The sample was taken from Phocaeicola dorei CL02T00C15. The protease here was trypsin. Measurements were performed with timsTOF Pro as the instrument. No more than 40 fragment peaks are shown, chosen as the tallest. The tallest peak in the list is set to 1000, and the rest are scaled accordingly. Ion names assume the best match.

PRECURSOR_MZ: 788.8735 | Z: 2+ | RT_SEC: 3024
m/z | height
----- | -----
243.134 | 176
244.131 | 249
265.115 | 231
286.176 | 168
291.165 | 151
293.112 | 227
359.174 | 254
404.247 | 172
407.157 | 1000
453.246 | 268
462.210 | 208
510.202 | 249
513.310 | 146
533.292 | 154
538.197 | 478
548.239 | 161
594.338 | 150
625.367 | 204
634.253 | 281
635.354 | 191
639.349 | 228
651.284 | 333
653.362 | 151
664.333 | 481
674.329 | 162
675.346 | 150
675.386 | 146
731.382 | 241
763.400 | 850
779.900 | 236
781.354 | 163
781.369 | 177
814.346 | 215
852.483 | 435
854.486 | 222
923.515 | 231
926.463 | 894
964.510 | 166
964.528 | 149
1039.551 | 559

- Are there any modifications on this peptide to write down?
  No reportable modification.

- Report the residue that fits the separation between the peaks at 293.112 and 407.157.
  The spacing comes out at 114.045. That corresponds to asparagine (N), residue mass 114.043.

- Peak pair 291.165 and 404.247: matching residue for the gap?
  The interval measures 113.082 and matches leucine or isoleucine (L/I), residue mass 113.084.

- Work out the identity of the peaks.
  {"b3": 407.157, "y8": 926.463, "y7": 763.400, "y9": 1039.551, "y6": 664.333, "b4": 538.197, "b5": 651.284, "b5-NH3": 634.253, "internal-NML": 359.174, "a4": 510.202, "a2": 265.115, "b2": 293.112, "b6": 814.346, "internal-EL": 243.134, "y4": 404.247, "y5": 533.292, "y3": 291.165}

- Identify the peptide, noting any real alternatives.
  YENMLYVMELSGK
Match confidence: secure